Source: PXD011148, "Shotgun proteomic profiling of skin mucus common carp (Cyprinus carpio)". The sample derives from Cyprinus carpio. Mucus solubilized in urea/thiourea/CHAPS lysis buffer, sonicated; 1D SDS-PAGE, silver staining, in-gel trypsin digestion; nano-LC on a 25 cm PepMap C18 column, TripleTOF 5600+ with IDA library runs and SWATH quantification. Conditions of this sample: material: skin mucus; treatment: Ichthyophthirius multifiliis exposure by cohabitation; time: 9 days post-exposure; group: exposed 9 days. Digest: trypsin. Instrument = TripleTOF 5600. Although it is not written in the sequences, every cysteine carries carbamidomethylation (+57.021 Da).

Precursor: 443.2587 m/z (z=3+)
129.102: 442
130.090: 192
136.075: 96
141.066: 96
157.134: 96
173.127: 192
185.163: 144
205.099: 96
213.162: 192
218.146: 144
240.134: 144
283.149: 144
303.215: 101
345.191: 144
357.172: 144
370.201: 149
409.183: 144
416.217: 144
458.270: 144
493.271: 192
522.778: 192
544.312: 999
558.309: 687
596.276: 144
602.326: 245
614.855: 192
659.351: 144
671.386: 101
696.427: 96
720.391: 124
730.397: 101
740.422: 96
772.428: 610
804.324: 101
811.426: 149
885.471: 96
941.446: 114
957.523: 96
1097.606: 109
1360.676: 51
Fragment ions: y2 at 218.146; y6 at 544.312; y8 at 772.428; y10 at 957.523; y11^2+ at 522.778; y12^2+ at 558.309; y13^2+ at 614.855; b2 at 213.162; b7 at 671.386; y1-18 at 129.102; y12-18 at 1097.606; a2 at 185.163; PAA internal at 240.134
Interpretation: VIASGKDLPAASAK
Assignment confidence: 0.99
Modifications: none
Calculated monoisotopic mass: 1326.7507 Da
Precursor mass error: +2.7 ppm
Matched intensity: 53%
Bond coverage: 8 of 13
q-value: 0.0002
Observed mass: 1326.754 Da
Order taken from the database: G5-K6, P9-S12, A13-K14